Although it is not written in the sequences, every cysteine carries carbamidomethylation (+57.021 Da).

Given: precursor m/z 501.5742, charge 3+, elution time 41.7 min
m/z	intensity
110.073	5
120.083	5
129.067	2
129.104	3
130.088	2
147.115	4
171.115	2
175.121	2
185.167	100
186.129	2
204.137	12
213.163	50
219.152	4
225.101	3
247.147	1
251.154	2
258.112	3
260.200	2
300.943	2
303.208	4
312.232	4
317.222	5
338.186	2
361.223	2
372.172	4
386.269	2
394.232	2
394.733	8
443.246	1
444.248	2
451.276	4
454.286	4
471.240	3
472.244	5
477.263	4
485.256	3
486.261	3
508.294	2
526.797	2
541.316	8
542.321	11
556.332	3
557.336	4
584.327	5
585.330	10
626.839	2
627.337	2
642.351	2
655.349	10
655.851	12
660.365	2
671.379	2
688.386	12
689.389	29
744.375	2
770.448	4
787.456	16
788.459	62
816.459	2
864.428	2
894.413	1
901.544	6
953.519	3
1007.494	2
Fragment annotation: no ion series assigned
Best hit: unidentified
Measured neutral mass: 1501.701 Da

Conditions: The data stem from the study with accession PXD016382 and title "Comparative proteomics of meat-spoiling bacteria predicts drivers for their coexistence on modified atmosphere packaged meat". Sample conditions: material: bacterial cells; medium: meat simulation medium; time: exponential growth phase. Enzymatic digestion was performed using trypsin. The mass spectrometer used was Q Exactive HF-X, with HCD as the fragmentation method.